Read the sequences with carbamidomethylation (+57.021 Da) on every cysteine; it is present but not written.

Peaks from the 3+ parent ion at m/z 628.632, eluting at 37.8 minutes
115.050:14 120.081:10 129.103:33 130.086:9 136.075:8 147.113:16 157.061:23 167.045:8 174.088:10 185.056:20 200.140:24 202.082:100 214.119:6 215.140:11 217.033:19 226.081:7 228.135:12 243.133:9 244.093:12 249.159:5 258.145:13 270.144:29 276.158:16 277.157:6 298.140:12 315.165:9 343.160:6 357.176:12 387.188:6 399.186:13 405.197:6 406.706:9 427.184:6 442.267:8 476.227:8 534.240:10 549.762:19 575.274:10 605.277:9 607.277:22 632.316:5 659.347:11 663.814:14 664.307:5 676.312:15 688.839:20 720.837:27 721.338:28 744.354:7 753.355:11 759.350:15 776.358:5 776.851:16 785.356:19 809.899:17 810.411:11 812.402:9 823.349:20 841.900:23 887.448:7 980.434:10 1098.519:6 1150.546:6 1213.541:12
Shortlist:
1. SNLENIDFKM[Oxidation]AAEEEK	99%
Modifications: oxidation on M10; Monoisotopic mass: 1882.8619 Da; Bond coverage: 14 of 15; Species: Homo sapiens
Annotation: [(147.11, "y1"), (276.16, "y2"), (405.20, "y3"), (534.24, "y4"), (605.28, "y5"), (676.31, "y6"), (823.35, "y7"), (476.23, "y8^2+"), (1098.52, "y9"), (549.76, "y9^2+"), (1213.54, "y10"), (607.28, "y10^2+"), (663.81, "y11^2+"), (720.84, "y12^2+"), (785.36, "y13^2+"), (841.90, "y14^2+"), (202.08, "b2"), (315.17, "b3"), (129.10, "y1-H2O"), (130.09, "y1-NH3"), (258.15, "y2-H2O"), (387.19, "y3-H2O"), (759.35, "y7-CH4SO"), (887.45, "y8-CH4SO"), (575.27, "y10-CH4SO^2+"), (688.84, "y12-CH4SO^2+"), (753.36, "y13-CH4SO^2+"), (776.36, "y13-H2O^2+"), (776.85, "y13-NH3^2+"), (809.90, "y14-CH4SO^2+"), (185.06, "b2-NH3"), (298.14, "b3-NH3"), (427.18, "b4-NH3"), (174.09, "a2"), (200.14, "int(NL-CO)"), (215.14, "int(LE-CO)"), (226.08, "int(EN-H2O)"), (228.14, "int(NL)"), (243.13, "int(LE)"), (244.09, "int(EN)"), (343.16, "int(NID)"), (357.18, "int(NLE)"), (120.08, "Imm-F"), (721.34, "y12^2+ M+1")]

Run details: The sample was obtained from Homo sapiens. Cleavage enzyme: trypsin. Spectra were acquired by HCD fragmentation; the instrument was Q Exactive.